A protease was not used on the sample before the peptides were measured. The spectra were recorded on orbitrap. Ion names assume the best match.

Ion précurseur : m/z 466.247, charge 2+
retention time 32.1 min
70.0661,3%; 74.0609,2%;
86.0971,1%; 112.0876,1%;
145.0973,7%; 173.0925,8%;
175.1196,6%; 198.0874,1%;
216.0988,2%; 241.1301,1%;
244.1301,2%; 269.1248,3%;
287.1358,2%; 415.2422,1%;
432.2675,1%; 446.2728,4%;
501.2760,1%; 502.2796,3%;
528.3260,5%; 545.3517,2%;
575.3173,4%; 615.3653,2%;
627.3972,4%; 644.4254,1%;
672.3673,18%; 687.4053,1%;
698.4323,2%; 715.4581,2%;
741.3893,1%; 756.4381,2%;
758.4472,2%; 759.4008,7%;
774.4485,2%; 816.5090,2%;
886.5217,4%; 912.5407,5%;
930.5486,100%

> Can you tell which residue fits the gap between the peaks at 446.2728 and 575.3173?
The gap amounts to 129.0445; the matching residue is glutamate (E) at residue mass 129.0426.

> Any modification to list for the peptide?
Modifications to report: none.

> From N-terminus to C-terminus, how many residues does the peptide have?
It has 9 residues.

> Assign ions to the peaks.
- 70.0661: imm. P
- 74.0609: a1
- 86.0971: imm. L/I
- 112.0876: imm. R-NH3
- 145.0973: a2
- 173.0925: b2
- 175.1196: y1
- 446.2728: y4
- 575.3173: y5
- 672.3673: y6
- 741.3893: y7-H2O
- 759.4008: y7

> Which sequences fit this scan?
{"TASPEASLR": 0.99}

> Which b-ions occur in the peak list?
b2.

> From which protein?
Zinc finger and BTB domain-containing protein 40 (ZBTB40, Q9NUA8), residues 619 to 627.

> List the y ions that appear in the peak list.
y1, y4, y5, y6 and y7.